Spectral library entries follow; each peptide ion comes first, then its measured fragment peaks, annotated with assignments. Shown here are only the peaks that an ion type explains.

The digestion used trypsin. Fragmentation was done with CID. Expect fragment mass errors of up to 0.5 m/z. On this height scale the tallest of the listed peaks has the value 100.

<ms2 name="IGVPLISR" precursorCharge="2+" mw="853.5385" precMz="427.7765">
<moz>171.01 261.99 270.03 293.24 342.75 375.11 585.20 586.17 593.17 684.26 741.24</moz>
<height>7.2 3.8 32.3 37.1 13.6 2.6 100.0 40.3 2.3 2.4 3.8</height>
<label>"b2" "y2" "b3" "y5^2" "y6^2" "y3" "y5" "y5 iso1" "b6" "y6" "y7"</label>
</ms2>
Assignment confidence: high

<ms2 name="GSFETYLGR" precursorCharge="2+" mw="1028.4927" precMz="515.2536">
<moz>175.06 232.06 273.96 345.11 421.00 421.92 434.30 443.22 503.91 506.05 508.16 522.07 609.11 610.10 667.03 684.96 738.14 739.19 780.16 798.12 799.16 885.22</moz>
<height>4.7 29.3 8.1 22.4 20.3 6.6 10.6 45.7 8.9 100.0 37.0 10.1 36.9 14.5 6.8 10.7 16.6 8.3 6.8 19.5 7.7 3.8</height>
<label>"y1" "y2" "b3-18" "y3" "b4" "b4 iso1" "y7-18^2" "y7^2" "b5-18" "parent-18^2" "y4" "b5" "y5" "y5 iso1" "b6-18" "b6" "y6" "y6 iso1" "b7-18" "b7" "b7 iso1" "y7"</label>
</ms2>
Assignment confidence: high

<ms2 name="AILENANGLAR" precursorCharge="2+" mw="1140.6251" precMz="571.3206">
<moz>246.06 298.10 416.20 427.06 479.30 524.04 530.18 531.27 540.91 562.45 563.18 601.03 612.08 715.08 716.18 844.18 845.19 896.19 957.22 958.06</moz>
<height>12.4 6.4 6.6 12.5 76.2 7.1 16.1 7.5 6.3 100.0 37.8 12.8 6.5 23.3 13.2 16.5 9.3 7.1 17.4 8.4</height>
<label>"y2" "b3" "y4" "b4" "y9^2" "b5-17" "y5" "y5 iso1" "b5" "parent-18^2" "parent-17^2" "y6" "b6" "y7" "y7 iso1" "y8" "y8 iso1" "b9" "y9" "y9 iso1"</label>
</ms2>
Assignment confidence: high

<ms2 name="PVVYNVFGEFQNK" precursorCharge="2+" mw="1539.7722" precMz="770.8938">
<moz>536.12 537.17 573.10 623.05 648.10 655.23 665.10 666.11 672.16 722.05 723.16 802.14 819.19 869.09 870.02 968.16</moz>
<height>45.1 19.8 24.5 45.1 19.0 21.3 74.2 37.0 49.9 78.7 33.6 26.9 24.2 100.0 62.4 22.1</height>
<label>"y4" "y4 iso1" "b5" "y10^2" "y5-17" "b6-17" "y5" "y5 iso1" "b6" "y6" "y6 iso1" "b7-17" "b7" "y7" "y7 iso1" "y8"</label>
</ms2>
Assignment confidence: high